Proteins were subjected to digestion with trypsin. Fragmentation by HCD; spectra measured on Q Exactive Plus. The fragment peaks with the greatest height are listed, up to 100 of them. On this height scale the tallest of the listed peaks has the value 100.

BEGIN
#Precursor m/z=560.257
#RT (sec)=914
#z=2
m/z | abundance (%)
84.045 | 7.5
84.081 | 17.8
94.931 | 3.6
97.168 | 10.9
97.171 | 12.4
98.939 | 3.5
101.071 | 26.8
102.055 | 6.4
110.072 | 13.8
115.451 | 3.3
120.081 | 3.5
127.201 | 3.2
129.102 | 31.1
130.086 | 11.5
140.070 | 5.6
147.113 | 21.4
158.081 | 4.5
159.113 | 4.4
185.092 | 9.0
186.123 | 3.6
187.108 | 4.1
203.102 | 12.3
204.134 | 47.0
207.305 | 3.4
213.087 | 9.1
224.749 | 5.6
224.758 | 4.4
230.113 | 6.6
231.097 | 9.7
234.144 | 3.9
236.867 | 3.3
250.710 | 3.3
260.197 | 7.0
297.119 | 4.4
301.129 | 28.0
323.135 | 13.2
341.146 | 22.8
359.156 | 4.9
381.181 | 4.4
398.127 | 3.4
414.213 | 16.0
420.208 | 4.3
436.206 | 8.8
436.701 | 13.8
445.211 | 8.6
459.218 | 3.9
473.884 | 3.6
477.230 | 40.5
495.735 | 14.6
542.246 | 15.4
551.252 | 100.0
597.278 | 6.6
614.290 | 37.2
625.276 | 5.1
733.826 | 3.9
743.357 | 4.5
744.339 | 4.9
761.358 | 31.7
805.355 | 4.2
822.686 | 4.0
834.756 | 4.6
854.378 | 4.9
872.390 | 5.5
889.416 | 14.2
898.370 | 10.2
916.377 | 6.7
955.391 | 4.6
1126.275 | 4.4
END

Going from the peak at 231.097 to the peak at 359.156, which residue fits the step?
The match is glutamine (Q): gap 128.059, residue mass 128.059.

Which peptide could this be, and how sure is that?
{"ETQFHGSEGK": "99%"}

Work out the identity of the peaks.
| m/z | ion |
|---|---|
| 147.113 | y1 |
| 204.134 | y2 |
| 420.208 | y4 |
| 477.230 | y5 |
| 614.290 | y6 |
| 761.358 | y7 |
| 381.181 | y7(2+) |
| 889.416 | y8 |
| 445.211 | y8(2+) |
| 495.735 | y9(2+) |
| 231.097 | b2 |
| 359.156 | b3 |
| 916.377 | b8 |
| 129.102 | y1-H2O |
| 130.086 | y1-NH3 |
| 186.123 | y2-H2O |
| 187.108 | y2-NH3 |
| 459.218 | y5-H2O |
| 230.113 | y5-H2O(2+) |
| 872.390 | y8-NH3 |
| 436.206 | y8-H2O(2+) |
| 436.701 | y8-NH3(2+) |
| 213.087 | b2-H2O |
| 341.146 | b3-H2O |
| 625.276 | b5-H2O |
| 898.370 | b8-H2O |
| 955.391 | b9-H2O |
| 102.055 | a1 |
| 203.102 | a2 |
| 551.252 | prec-H2O(2+) |
| 84.045 | immonium E-H2O |
| 84.081 | immonium K-NH3 |
| 101.071 | immonium Q |
| 110.072 | immonium H |
| 120.081 | immonium F |

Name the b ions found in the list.
b2, b3 and b8.

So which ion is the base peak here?
The identity of the m/z 551.252 peak is prec-H2O(2+): the whole peptide after loss of water.